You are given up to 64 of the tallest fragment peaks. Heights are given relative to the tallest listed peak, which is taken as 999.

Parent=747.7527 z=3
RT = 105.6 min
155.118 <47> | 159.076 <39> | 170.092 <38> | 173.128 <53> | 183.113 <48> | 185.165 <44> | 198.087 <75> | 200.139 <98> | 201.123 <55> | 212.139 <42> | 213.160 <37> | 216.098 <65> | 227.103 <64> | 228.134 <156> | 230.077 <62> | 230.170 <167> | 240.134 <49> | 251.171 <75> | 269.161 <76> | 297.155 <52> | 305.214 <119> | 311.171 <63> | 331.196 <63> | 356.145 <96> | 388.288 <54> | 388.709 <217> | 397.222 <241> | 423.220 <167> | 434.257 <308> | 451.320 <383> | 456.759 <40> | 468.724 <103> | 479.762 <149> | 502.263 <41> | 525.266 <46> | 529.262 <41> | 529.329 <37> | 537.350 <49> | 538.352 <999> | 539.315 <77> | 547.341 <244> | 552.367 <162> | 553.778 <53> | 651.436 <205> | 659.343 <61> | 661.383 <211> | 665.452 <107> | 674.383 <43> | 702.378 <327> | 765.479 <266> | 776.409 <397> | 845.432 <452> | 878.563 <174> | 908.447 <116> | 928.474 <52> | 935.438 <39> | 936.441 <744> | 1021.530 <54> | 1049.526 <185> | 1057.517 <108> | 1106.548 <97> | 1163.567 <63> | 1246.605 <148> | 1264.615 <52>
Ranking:
1. [TMTpro]-EINDC[Carbamidomethyl]IGGTVLNISK[TMTpro] (prob. 0.99)
Elemental formula: C84[13C]14H167N21[15N]4O31S
Precursor error: +1.4 ppm
Matched intensity: 61%
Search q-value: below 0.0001
Source protein: Ribosomal L1 domain-containing protein 1 (RSL1D1, O76021)
Protein's organism: Homo sapiens
Neutral mass: 2240.236 Da
Labelled peaks:
| m/z | ion |
|---|---|
| 159.076 | int. GT |
| 173.128 | int. TV-CO |
| 183.113 | int. TV-H2O |
| 185.165 | int. VL-CO |
| 198.087 | int. GGT-H2O |
| 200.139 | int. IN-CO |
| 201.123 | int. TV |
| 213.160 | int. VL |
| 216.098 | int. GGT |
| 228.134 | int. IN |
| 230.077 | int. ND |
| 305.214 | intact tag |
| 434.257 | b1 |
| 451.320 | y1 |
| 529.329 | b2-H2O |
| 538.352 | y2 |
| 547.341 | b2 |
| 651.436 | y3 |
| 661.383 | b3 |
| 765.479 | y4 |
| 776.409 | b4 |
| 878.563 | y5 |
| 908.447 | a5 |
| 936.441 | b5 |
| 1021.530 | a6 |
| 1049.526 | b6 |
| 1106.548 | b7 |
| 1163.567 | b8 |
| 1246.605 | b9-H2O |
| 1264.615 | b9 |
Apparently also in the isolation window: [TMTpro]-SFYPEEVSSM[Oxidation]VLTK[TMTpro] (3+, m/z 747.74): b2 539.315, y2 552.367, y3 665.452, b3 702.378, b5 928.474, b6 1057.517

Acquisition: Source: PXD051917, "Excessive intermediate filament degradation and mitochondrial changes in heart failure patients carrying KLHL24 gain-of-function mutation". Organism(s): Homo sapiens. Digestion was done with trypsin. Acquired on Orbitrap Exploris 480 with HCD.